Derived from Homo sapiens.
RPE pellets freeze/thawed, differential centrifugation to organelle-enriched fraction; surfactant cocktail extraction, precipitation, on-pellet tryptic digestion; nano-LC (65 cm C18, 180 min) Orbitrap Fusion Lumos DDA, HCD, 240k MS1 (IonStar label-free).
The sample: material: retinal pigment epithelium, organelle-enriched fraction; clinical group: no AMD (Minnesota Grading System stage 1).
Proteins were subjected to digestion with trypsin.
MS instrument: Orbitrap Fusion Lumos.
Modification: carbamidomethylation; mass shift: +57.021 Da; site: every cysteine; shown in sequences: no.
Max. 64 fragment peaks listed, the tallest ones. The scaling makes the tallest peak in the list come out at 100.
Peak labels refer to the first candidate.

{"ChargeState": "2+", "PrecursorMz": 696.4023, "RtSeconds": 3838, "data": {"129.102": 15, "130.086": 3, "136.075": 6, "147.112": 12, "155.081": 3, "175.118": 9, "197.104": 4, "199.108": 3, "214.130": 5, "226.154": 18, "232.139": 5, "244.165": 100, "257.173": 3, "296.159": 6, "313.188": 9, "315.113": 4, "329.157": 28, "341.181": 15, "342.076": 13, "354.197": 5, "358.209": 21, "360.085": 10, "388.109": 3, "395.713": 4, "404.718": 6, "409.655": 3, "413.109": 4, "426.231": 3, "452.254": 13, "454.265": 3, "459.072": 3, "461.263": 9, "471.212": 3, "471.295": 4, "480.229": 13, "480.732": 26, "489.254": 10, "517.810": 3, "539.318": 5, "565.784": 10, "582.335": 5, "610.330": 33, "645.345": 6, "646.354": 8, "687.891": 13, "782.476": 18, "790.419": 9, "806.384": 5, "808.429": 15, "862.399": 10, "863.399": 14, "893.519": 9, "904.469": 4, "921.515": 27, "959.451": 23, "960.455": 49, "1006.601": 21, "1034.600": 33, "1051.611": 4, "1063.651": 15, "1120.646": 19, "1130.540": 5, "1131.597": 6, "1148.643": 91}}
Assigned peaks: {"y1-H2O": 129.10, "y1-NH3": 130.09, "y1": 147.11, "b2-NH3": 197.10, "internal PT": 199.11, "b2": 214.13, "y2-H2O": 226.15, "y2": 244.17, "b3": 329.16, "y3-NH3": 341.18, "b7++": 354.20, "y3": 358.21, "b8-H2O++": 395.71, "b8++": 404.72, "b9-H2O++": 452.25, "y4-NH3": 454.27, "b9++": 461.26, "y4": 471.30, "internal PTLLN": 539.32, "a6": 582.34, "b6": 610.33, "precursor-NH3++": 687.89, "y7": 782.48, "b8-H2O": 790.42, "b8": 808.43, "a9": 893.52, "b9": 921.52, "a10": 1006.60, "b10": 1034.60, "y10": 1063.65, "a11": 1120.65, "b11": 1148.64}
Candidate: GRDPALPTLLNPK 99%
Monoisotopic mass: 1390.7932 Da; Mass error: -2.3 ppm; Matched intensity: 67%; Backbone bonds with an ion: 9 of 12; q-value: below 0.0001; Protein: Mannosyl-oligosaccharide glucosidase (MOGS, Q13724); Species: Homo sapiens; Measured neutral mass: 1390.790 Da; Order not fixed by the main ion series: G1-R2, P4-L6